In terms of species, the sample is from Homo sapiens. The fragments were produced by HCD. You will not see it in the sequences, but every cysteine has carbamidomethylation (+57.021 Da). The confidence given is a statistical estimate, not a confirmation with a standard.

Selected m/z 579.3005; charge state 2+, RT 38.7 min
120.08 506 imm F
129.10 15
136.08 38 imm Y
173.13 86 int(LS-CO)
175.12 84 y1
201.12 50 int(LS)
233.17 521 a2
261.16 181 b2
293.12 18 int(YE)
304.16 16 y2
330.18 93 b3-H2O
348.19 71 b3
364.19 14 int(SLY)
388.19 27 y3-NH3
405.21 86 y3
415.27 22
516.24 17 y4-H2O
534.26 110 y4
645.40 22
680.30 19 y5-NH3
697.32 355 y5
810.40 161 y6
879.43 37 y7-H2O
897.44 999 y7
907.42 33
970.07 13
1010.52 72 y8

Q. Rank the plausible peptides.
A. FLSLYETER
Estimated confidence: confident, 99%

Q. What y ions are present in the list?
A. y1, y2, y3, y4, y5, y6, y7 and y8.

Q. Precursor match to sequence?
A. By calculation the m/z is 579.2955, which means an error of +8.6 ppm.

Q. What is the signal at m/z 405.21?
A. The peak at m/z 405.21 is assigned to y3, which represents the last 3 residues (TER), charge 1+.

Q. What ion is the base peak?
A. m/z 897.44, ion y7, the last 7 residues (SLYETER), charge 1+.